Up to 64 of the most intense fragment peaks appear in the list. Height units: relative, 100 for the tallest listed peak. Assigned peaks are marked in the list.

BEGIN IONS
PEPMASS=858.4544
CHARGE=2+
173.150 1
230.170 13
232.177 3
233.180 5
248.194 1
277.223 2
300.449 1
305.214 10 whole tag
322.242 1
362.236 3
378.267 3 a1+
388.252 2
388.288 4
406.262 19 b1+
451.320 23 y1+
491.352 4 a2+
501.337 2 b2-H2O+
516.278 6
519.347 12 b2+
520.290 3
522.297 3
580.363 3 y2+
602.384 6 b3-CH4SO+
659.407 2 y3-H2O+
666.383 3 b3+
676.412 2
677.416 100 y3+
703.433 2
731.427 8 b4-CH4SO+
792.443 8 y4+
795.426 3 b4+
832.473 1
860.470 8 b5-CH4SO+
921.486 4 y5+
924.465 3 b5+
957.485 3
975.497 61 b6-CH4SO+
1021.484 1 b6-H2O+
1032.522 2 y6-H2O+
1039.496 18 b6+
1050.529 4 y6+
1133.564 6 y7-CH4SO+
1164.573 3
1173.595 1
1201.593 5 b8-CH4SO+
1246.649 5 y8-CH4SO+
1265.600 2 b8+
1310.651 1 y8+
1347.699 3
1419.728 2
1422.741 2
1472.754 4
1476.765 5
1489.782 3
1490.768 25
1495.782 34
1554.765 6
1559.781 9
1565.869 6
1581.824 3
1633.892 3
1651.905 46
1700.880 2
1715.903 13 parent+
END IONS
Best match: [TMTpro]-TLM[Oxidation]EEDPEK[TMTpro] (firm, 99%)
Molecular formula: C61[13C]14H124N12[15N]4O26S
Monoisotopic mass: 1714.8944 Da
Explained intensity: 61%
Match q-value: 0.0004
Protein match: NADPH-dependent 3-demethoxyubiquinone 3-hydroxylase, mitochondrial (COQ7, Q99807)
Residues: 155-163

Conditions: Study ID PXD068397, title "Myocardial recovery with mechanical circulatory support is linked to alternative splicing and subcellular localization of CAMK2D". The sample analysed here came from Homo sapiens. enzyme=trypsin. MS instrument: Q Exactive HF-X. Multiply charged fragments may be listed at their singly charged m/z, since the data were charge-deconvoluted.